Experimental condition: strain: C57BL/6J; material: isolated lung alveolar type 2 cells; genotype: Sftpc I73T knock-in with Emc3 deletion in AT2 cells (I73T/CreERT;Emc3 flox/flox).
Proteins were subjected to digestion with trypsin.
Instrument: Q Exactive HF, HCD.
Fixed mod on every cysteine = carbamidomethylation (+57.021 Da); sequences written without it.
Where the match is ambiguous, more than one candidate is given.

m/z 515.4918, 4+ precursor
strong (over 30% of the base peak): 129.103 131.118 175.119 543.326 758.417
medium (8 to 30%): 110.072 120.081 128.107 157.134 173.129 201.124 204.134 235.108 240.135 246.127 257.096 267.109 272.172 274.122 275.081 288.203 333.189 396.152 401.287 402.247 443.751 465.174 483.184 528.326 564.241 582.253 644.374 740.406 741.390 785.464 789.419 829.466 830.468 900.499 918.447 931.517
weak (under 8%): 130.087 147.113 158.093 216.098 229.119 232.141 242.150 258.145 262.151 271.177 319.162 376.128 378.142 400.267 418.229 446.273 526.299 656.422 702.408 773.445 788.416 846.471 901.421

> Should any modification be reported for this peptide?
None.

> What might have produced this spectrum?
HEESVADDFEDEKQKPR (confidence 0.99)

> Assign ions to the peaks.
110.072 → H immonium
120.081 → F immonium
158.093 → y1-NH3
175.119 → y1
240.135 → internal-SVA-H2O
258.145 → internal-SVA
267.109 → b2
272.172 → y2
378.142 → b3-H2O
396.152 → b3
400.267 → y3
465.174 → b4-H2O
483.184 → b4
528.326 → y4
564.241 → b5-H2O
582.253 → b5
656.422 → y5
785.464 → y6
900.499 → y7

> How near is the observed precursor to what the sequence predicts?
The deviation from the calculated m/z of 515.4895 is +4.4 ppm.

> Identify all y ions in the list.
y1, y2, y3, y4, y5, y6 and y7.

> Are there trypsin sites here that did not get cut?
1, namely after K13.

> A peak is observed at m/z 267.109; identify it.
For m/z 267.109, the assignment is b2: the first 2 residues (HE), charge 1+.